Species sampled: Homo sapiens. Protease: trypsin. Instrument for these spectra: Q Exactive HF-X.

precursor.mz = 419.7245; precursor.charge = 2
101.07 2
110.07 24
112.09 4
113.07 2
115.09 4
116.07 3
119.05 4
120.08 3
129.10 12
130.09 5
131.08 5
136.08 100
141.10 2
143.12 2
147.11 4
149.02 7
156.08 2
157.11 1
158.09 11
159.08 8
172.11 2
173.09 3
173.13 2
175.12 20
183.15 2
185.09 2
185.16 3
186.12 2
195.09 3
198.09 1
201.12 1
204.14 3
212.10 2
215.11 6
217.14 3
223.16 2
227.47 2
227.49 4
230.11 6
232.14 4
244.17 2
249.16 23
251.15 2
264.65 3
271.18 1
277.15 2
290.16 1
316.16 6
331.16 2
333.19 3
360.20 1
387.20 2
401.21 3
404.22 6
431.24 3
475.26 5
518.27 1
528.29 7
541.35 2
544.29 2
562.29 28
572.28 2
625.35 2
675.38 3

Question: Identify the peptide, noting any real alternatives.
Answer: YLSAATGR (high)

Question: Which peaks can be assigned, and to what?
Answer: imm Y = 136.08, y6 = 562.29, a2 = 249.16, y1 = 175.12, y1-17 = 158.09, SA internal = 159.08, y2-17 = 215.11, y3-17 = 316.16, y4 = 404.22, SAA internal = 230.11, y5 = 475.26, SA-28 internal = 131.08, y2 = 232.14, imm R-17 = 112.09, AT internal = 173.09, y7 = 675.38, y3 = 333.19, y4-17 = 387.20, LS-28 internal = 173.13, b2 = 277.15, SAAT internal = 331.16, SAA-18 internal = 212.10, y6-18 = 544.29, LS internal = 201.12, y1-18 = 157.11